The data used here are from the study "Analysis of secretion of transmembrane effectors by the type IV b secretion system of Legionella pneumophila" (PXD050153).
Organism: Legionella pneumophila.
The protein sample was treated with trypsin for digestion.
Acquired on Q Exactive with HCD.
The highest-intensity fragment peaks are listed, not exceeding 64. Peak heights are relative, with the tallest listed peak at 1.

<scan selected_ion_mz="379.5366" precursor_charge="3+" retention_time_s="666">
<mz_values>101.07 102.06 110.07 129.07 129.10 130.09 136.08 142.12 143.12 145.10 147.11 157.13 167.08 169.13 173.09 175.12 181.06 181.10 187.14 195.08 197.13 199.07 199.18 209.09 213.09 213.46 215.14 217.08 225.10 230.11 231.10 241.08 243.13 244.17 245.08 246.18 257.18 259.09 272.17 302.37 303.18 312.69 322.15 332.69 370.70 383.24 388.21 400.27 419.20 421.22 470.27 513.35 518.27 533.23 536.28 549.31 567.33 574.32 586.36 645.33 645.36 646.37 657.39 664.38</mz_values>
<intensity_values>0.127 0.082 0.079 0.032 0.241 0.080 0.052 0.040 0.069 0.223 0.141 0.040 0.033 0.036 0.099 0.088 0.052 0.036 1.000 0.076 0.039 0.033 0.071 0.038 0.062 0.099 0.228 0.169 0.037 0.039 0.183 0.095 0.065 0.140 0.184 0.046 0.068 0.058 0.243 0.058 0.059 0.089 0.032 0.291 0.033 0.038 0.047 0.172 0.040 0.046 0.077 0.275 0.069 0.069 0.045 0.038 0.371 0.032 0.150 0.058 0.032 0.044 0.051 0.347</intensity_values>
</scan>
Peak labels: 147.11 y1+; 246.18 y2+; 383.24 y3+; 470.27 y4+; 567.33 y5+; 664.38 y6+; 332.69 y6++; 518.27 y9++; 215.14 b2+; 129.10 y1-H2O+; 130.09 y1-NH3+; 549.31 y5-H2O+; 646.37 y6-H2O+; 388.21 y7-H2O++; 197.13 b2-H2O+; 187.14 a2+; 225.10 internal-SH; 231.10 internal-EE-CO; 241.08 internal-EE-H2O; 243.13 internal-LE; 259.09 internal-EE; 322.15 internal-PSH; 419.20 internal-PPSH; 421.22 internal-PSHV; 102.06 immonium E; 110.07 immonium H
Shortlist:
- TLEEPPSHVK - confident
Mods: none | Formula: C50H81N13O17 | Monoisotopic mass: 1135.5873 Da | Measured neutral mass: 1135.588 Da | Residues whose order the peaks leave open: none